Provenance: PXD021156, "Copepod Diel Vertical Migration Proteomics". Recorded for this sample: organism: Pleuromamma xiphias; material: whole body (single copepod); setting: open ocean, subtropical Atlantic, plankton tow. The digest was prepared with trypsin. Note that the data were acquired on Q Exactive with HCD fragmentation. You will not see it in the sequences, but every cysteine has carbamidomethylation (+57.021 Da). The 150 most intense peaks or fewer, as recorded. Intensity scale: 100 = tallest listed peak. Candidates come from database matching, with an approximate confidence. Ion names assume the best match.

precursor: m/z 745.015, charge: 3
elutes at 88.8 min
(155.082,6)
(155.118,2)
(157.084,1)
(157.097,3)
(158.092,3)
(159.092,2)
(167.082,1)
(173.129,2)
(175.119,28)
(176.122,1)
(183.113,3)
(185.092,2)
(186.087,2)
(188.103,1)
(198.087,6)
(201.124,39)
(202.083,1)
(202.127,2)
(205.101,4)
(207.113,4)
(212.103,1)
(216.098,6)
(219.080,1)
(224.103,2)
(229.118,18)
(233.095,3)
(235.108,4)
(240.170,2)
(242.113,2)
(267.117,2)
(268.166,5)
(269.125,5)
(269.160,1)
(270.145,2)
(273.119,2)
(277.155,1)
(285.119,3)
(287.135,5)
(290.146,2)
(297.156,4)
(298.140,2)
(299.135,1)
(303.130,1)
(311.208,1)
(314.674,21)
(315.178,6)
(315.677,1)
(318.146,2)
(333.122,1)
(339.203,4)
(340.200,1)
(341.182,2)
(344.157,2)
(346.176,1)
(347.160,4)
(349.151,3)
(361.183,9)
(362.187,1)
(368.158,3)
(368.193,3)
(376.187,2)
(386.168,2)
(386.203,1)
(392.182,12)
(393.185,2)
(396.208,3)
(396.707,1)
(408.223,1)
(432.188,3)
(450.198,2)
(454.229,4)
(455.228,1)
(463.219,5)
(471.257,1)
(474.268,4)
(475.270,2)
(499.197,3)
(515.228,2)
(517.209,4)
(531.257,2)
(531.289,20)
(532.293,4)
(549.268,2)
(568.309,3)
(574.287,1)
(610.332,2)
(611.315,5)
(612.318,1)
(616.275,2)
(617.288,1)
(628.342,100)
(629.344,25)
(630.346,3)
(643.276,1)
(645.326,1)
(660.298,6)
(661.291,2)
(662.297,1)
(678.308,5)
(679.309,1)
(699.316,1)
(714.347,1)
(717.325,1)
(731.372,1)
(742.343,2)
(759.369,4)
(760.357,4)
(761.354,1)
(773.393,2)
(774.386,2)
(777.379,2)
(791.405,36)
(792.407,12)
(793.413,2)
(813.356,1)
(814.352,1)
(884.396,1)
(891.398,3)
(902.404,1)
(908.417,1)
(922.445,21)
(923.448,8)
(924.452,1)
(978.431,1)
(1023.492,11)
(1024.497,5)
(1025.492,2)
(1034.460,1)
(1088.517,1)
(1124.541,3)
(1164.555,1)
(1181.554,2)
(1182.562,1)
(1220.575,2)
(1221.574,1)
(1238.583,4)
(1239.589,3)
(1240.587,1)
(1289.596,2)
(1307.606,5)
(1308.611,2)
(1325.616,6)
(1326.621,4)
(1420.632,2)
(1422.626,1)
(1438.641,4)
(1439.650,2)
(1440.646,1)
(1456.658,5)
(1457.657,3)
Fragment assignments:
155.08 → internal-PG
158.09 → y1-NH3
175.12 → y1
176.12 → y1 isotope
186.09 → internal-AN
188.10 → internal-NT-CO
198.09 → internal-NT-H2O
201.12 → a2
202.08 → internal-SGG
202.13 → a2 isotope
205.10 → internal-TM-CO
207.11 → internal-YA-CO
216.10 → internal-NT
219.08 → internal-MS
229.12 → b2
233.10 → internal-TM
235.11 → internal-YA
268.17 → internal-PGI
269.13 → internal-ANT-H2O
273.12 → y2-NH3
277.16 → internal-LY
287.14 → internal-ANT
290.15 → y2
303.13 → internal-SGGT
314.67 → y6^2+
315.18 → y6^2+ isotope
315.68 → y6^2+ 2nd isotope
318.15 → internal-VMS
333.12 → internal-MSGG
339.20 → internal-PGIA
344.16 → y3-NH3
349.15 → internal-YAN
361.18 → y3
362.19 → y3 isotope
386.20 → internal-ANTV
392.18 → b3
393.19 → b3 isotope
396.21 → y7^2+
396.71 → y7^2+ isotope
450.20 → internal-YANT
454.23 → internal-PGIAD
455.23 → internal-PGIAD isotope
463.22 → b4
474.27 → y4
475.27 → y4 isotope
531.29 → y5
532.29 → y5 isotope
610.33 → y6-H2O
611.32 → y6-NH3
612.32 → y6-NH3 isotope
628.34 → y6
629.34 → y6 isotope
630.35 → y6 2nd isotope
660.30 → b6-H2O
678.31 → b6
679.31 → b6 isotope
759.37 → b7-H2O
760.36 → b7-NH3
761.35 → b7-NH3 isotope
773.39 → y7-H2O
777.38 → b7
791.41 → y7
792.41 → y7 isotope
793.41 → y7 2nd isotope
891.40 → b8-NH3
908.42 → b8
922.45 → y8
923.45 → y8 isotope
924.45 → y8 2nd isotope
978.43 → b9-NH3
1023.49 → y9
1024.50 → y9 isotope
1025.49 → y9 2nd isotope
1034.46 → b10-H2O
1124.54 → y10
1181.55 → y11
1182.56 → y11 isotope
1220.58 → y12-H2O
1221.57 → y12-H2O isotope
1238.58 → y12
1239.59 → y12 isotope
1240.59 → y12 2nd isotope
1307.61 → y13-H2O
1308.61 → y13-H2O isotope
1325.62 → y13
1326.62 → y13 isotope
1438.64 → y14-H2O
1439.65 → y14-H2O isotope
1440.65 → y14-H2O 2nd isotope
1456.66 → y14
1457.66 → y14 isotope
Sequence: DLYANTVMSGGTTMYPGIADR, 99%
Elemental formula: C95H149N25O33S2; Cleavages seen: 18 of 20; Neutral mass: 2232.023 Da; Stretches of unproven order: D1-L2, N5-T6